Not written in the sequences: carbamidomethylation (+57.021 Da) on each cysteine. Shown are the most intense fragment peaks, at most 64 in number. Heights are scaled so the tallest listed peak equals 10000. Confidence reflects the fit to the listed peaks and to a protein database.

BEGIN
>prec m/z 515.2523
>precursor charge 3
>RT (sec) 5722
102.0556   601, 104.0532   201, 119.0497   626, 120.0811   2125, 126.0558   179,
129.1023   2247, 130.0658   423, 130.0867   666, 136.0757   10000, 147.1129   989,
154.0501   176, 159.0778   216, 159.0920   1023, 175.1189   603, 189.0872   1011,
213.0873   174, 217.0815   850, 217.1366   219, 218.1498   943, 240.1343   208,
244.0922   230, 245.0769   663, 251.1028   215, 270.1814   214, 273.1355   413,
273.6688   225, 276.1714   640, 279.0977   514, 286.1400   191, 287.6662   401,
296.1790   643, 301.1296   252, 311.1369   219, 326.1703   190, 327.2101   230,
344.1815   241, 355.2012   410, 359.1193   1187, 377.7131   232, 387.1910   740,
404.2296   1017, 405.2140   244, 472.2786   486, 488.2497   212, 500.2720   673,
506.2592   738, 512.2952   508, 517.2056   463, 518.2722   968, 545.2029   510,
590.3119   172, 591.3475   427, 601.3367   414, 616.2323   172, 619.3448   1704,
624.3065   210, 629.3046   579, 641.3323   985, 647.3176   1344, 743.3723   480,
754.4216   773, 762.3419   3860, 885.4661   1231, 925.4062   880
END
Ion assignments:
147.1129  y(1)
218.1498  y(2)
404.2296  y(3)
518.2722  y(4)
647.3176  y(5)
762.3419  y(6)
925.4062  y(7)
276.1714  b(2)
405.2140  b(3)
506.2592  b(4)
619.3448  b(5)
129.1023  y(1)-H2O
130.0867  y(1)-NH3
629.3046  y(5)-H2O
488.2497  b(4)-H2O
601.3367  b(5)-H2O
591.3475  a(5)
217.0815  internal-DE-CO
244.0922  internal-EN
245.0769  internal-DE
251.1028  internal-YD-CO
273.1355  internal-NW-CO
279.0977  internal-YD
301.1296  internal-NW
326.1703  internal-ETL-H2O
344.1815  internal-ETL
359.1193  internal-DEN
472.2786  internal-KETL
545.2029  internal-DENW
102.0556  immonium E
120.0811  immonium F
136.0757  immonium Y
159.0920  immonium W
Match: FKETLYDENWAK
Assignment confidence: 99%
Runners-up: none close
Mods: none | Elemental formula: C72H102N16O22 | Monoisotopic mass: 1542.7355 Da | Precursor mass error: -0.3 ppm | Matched intensity: 74% | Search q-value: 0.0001 | Neutral mass: 1542.735 Da | Order taken from the database: F1-K2

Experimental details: enzyme=trypsin. The instrument was Q Exactive.